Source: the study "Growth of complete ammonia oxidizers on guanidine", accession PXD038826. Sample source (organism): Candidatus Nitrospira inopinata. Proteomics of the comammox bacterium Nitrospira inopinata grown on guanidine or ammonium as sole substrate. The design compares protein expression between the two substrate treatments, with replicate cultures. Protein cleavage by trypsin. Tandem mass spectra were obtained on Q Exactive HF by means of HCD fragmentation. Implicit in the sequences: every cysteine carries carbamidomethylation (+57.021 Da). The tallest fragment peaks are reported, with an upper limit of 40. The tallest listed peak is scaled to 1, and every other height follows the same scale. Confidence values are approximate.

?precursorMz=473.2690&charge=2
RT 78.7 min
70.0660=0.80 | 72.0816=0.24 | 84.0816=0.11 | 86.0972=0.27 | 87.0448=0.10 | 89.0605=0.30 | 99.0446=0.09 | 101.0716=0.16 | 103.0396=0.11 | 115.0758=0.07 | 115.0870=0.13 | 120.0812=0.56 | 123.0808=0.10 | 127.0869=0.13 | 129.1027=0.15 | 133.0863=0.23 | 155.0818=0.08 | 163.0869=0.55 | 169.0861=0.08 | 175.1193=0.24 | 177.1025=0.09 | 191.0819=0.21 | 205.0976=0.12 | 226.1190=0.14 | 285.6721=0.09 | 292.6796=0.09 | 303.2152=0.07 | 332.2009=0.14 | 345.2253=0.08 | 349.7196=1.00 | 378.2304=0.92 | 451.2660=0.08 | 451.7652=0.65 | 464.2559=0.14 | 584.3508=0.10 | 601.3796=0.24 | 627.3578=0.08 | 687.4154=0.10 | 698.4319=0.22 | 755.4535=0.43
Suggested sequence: (+43.01)-FGPQGIRK
Probability correct: 0.90
PTMs: carbamylation on the N-terminus | Calculated mass: 944.5192 Da | Bond coverage: 4 of 7 | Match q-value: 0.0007
Fragment matches: 349.72 -> y6(2+), 378.23 -> y7(2+), 70.07 -> Imm-P, 120.08 -> Imm-F, 163.09 -> a1, 755.45 -> y7, 86.10 -> Imm-L/I, 601.38 -> y5, 698.43 -> y6, 191.08 -> b1, 101.07 -> Imm-Q, 129.10 -> y1-H2O, 226.12 -> int PQ, 127.09 -> int GP-CO, 84.08 -> Imm-K-NH3, 584.35 -> y5-NH3, 292.68 -> y5-NH3(2+), 155.08 -> int GP, 303.22 -> y2